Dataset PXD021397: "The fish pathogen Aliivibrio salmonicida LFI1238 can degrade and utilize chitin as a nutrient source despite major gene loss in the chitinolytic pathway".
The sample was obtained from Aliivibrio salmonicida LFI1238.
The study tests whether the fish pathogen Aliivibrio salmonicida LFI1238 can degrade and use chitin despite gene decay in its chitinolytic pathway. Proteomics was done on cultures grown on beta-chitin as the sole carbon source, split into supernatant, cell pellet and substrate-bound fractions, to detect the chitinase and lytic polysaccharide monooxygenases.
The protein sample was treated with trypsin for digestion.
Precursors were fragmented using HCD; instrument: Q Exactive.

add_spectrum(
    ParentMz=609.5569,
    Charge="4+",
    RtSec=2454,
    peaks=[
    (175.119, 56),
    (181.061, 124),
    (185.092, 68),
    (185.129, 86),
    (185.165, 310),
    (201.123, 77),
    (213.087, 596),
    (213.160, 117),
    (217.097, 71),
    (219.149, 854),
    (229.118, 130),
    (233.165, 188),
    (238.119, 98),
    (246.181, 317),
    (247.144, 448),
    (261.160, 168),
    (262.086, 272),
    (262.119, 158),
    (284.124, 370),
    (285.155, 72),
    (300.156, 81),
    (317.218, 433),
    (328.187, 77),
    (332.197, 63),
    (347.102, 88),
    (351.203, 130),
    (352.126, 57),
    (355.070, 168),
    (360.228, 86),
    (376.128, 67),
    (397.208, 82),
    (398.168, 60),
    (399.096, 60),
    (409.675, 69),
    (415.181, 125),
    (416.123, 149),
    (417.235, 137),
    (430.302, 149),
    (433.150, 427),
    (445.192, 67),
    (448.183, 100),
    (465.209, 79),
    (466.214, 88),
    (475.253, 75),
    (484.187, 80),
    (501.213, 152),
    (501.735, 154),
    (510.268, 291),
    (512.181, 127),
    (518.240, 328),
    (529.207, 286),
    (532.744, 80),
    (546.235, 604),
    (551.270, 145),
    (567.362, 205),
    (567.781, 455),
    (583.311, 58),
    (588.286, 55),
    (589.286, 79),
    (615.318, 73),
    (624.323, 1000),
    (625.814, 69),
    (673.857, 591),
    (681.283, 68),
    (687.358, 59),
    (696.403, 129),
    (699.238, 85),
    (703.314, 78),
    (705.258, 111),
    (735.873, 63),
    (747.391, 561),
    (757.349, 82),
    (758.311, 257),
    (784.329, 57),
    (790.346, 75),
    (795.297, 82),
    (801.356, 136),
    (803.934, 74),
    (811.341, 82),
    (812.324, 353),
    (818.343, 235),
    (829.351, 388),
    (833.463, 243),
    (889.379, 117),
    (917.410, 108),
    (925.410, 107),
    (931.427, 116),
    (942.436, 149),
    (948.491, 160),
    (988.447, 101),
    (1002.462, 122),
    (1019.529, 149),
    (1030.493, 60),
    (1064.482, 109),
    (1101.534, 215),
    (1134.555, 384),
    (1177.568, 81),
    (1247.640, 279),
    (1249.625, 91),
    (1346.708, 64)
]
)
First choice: NM(ox)NGLPDALFVIDADHEHIAVK, probability 99%
Mass error: +1.4 ppm
Bond coverage: 18 of 21
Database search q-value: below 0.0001
From protein: Small ribosomal subunit protein uS2 (rpsB, B6EK57)
Neutral mass: 2434.198 Da
Peak assignments: int PD-CO = 185.092; int AL = 185.129; int VI-CO = 185.165; int ID-CO = 201.123; int PD = 213.087; int VI = 213.160; int FV-CO = 219.149; int ID = 229.118; int LF-CO = 233.165; y2 = 246.181; int FV = 247.144; int LF = 261.160; b2 = 262.086; int PDA = 284.124; int NGL = 285.155; int DAL = 300.156; y3 = 317.218; int VID = 328.187; int ALF = 332.197; int LFV = 360.228; b3 = 376.128; int LPDA = 397.208; int IDAD = 415.181; b4-NH3 = 416.123; y7++ = 417.235; y4 = 430.302; b4 = 433.150; int FVID = 475.253; y9++ = 510.268; a5 = 518.240; b5-NH3 = 529.207; b5 = 546.235; y5 = 567.362; y10++ = 567.781; y11-H2O++ = 615.318; y11++ = 624.323; y12++ = 673.857; y6 = 696.403; y13++ = 747.391; b7 = 758.311; a8 = 801.356; y14++ = 803.934; b8-H2O = 811.341; b8-NH3 = 812.324; b8 = 829.351; y7 = 833.463; b9-NH3 = 925.410; b9 = 942.436; y8 = 948.491; y9 = 1019.529; y10 = 1134.555; y11 = 1247.640; y12 = 1346.708